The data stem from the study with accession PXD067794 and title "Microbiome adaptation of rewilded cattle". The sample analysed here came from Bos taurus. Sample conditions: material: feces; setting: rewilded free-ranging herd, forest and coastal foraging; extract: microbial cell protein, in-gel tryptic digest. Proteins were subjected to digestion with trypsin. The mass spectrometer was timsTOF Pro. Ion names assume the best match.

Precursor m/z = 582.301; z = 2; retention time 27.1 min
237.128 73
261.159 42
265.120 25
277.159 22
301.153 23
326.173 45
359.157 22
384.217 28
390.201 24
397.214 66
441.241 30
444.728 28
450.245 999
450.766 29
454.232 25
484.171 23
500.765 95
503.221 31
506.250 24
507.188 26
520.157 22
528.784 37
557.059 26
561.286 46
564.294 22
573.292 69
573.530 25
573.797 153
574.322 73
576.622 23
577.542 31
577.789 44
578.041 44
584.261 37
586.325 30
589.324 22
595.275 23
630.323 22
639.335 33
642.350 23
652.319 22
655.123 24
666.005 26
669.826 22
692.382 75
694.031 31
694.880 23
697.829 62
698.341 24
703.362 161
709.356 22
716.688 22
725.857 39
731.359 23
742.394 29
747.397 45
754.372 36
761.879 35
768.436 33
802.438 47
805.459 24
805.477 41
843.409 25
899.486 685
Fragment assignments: 261.16 (y2 +KN), 390.20 (y3 +E), 574.32 (y5 +AI), 703.36 (y6 +E), 802.44 (y7 +V), 899.49 (y8 +P), 450.25 (y8++), 500.77 (y9++ +T), 265.12 (b2 +YT), 441.24 (y8-H2O++), 237.13 (a2), 573.29 (parent-H2O++), 573.80 (parent-NH3++), 326.17 (int. PVE), 639.34 (int. PVEAIE)
Potential peptides: {"YTPVEAIEKN": "99%"}
Modified residues: none
Monoisotopic mass: 1162.5870 Da
Cleavages seen: 7 of 9
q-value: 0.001
Observed mass: 1162.587 Da
Order taken from the database: A6-I7, K9-N10